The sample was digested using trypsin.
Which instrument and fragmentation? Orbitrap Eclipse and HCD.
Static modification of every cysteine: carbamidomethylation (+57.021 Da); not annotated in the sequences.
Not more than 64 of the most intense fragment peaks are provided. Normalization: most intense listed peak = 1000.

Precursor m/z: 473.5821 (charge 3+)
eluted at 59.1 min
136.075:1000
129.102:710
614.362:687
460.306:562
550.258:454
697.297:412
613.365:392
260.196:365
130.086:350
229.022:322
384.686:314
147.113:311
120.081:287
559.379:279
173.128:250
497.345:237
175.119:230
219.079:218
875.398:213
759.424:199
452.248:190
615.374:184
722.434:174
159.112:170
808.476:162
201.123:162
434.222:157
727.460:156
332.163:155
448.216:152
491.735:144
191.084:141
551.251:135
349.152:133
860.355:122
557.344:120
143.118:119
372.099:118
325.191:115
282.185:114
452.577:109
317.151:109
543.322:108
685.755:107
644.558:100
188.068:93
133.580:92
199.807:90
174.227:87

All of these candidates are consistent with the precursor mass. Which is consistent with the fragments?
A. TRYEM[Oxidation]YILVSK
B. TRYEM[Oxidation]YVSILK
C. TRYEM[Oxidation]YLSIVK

Candidate B, TRYEM[Oxidation]YVSILK. Matched b and y fragment ions: 7 for A, 9 for B and 7 for C.

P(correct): 99%
Peak labels: 136.075 -> immonium Y, 129.102 -> y1-H2O, 460.306 -> y4, 550.258 -> b4, 697.297 -> b5, 260.196 -> y2, 130.086 -> y1-NH3, 147.113 -> y1, 559.379 -> y5, 452.248 -> parent-CH4SO 3+, 722.434 -> y6, 349.152 -> b5 2+, 860.355 -> b6